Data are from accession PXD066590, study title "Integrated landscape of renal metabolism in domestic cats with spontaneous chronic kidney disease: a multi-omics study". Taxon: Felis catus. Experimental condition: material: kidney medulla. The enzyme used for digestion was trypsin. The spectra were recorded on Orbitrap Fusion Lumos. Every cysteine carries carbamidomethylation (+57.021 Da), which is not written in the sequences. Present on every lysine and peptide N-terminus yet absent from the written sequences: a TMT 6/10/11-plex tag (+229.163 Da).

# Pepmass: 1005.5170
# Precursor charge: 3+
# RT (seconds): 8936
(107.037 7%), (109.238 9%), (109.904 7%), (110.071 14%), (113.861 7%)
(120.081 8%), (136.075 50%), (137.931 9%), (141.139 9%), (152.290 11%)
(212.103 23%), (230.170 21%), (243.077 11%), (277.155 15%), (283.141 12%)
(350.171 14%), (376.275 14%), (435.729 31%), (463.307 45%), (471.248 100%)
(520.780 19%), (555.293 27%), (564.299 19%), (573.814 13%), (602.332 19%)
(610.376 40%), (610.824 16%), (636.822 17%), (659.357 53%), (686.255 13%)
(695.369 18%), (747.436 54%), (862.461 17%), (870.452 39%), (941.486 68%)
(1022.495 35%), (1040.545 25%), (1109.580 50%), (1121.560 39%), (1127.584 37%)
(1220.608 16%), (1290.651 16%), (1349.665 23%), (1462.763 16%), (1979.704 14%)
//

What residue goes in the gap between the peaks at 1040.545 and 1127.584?
The residue mass of serine (S) is 87.032, which matches the gap of 87.039.

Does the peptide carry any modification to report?
No reportable modification.

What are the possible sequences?
DLSGGPNAVSYVYLEVVCDHFSK
Estimated probability: 0.99

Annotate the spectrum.
941.486 b8, 747.436 y4, 659.357 b5, 136.075 Imm-Y, 1109.580 b10-H2O, 463.307 y2, 610.376 y3, 1121.560 y7, 870.452 b7, 1127.584 b10, 1022.495 y6, 1040.545 b9, 212.103 internal PN, 1349.665 y9, 230.170 whole tag, 602.332 b4, 862.461 y5, 1290.651 b11, 610.824 y8++, 1462.763 y10, 277.155 internal YL, 350.171 internal VSY, 110.071 Imm-H, 376.275 y1, 283.141 internal PNA, 120.081 Imm-F

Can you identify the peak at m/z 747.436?
Peak at m/z 747.436, assigned y4: the last 4 residues (HFSK), charge 1+.

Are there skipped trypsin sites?
The peptide contains none.

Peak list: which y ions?
y1, y2, y3, y4, y5, y6, y7, y8, y9 and y10.

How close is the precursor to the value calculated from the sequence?
theoretical_mz=1005.5160; error=+1.0 ppm.